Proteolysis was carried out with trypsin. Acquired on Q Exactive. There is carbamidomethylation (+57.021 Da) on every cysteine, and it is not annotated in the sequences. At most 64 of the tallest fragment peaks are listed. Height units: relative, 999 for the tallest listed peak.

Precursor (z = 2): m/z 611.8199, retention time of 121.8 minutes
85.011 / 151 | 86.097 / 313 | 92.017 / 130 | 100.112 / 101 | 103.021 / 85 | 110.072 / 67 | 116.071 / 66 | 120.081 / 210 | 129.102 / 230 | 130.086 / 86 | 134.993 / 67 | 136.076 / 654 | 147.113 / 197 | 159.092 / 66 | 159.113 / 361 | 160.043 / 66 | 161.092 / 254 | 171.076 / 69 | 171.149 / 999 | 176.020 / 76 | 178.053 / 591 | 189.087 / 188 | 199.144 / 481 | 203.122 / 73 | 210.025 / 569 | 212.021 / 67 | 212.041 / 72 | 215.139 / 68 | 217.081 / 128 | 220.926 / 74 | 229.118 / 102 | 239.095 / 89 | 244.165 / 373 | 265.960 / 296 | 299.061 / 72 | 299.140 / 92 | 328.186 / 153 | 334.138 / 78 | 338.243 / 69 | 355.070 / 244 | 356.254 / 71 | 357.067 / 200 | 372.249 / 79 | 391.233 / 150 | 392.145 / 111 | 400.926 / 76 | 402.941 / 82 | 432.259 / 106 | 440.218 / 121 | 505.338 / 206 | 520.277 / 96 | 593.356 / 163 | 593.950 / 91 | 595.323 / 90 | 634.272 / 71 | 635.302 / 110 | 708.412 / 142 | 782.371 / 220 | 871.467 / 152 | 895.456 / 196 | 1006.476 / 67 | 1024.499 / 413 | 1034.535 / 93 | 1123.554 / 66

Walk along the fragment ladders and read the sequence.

Since the precursor at m/z 611.8199 has charge 2+, its neutral mass is 1221.625 Da.

Reading from the C-terminal end, the y series starts at water plus a proton (19.018):
y1 147.113: +128.095 = K
y2 244.165: +97.052 = P
y3 391.233: +147.068 = F
y4 520.277: +129.044 = E
y5 635.302: +115.025 = D
y6 782.371: +147.069 = F
y7 895.456: +113.085 = L/I
y8 1024.499: +129.043 = E
Difference between MH+ and the last y ion: 198.13 = possibly V + V

Starting from a proton (1.007), the b series reads from the N-terminus:
b2 199.144: +198.137 = possibly V + V
b3 328.186: +129.042 = E

Result: [gap 198.137]ELFDEFPK, incomplete where a mass is shown. L stands for leucine or isoleucine, which have the same mass.

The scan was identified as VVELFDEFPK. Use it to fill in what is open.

The gap of 198.137 is VV, calculated 198.137.
Total: 1221.628 Da calculated, 1221.625 Da from the precursor.

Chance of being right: 0.99
Assignments: 86.097 (immonium L/I) | 120.081 (immonium F) | 129.102 (y1-H2O) | 130.086 (y1-NH3) | 147.113 (y1) | 171.149 (a2) | 199.144 (b2) | 244.165 (y2) | 328.186 (b3) | 391.233 (y3) | 392.145 (internal FDE) | 520.277 (y4) | 635.302 (y5) | 782.371 (y6) | 895.456 (y7) | 1024.499 (y8)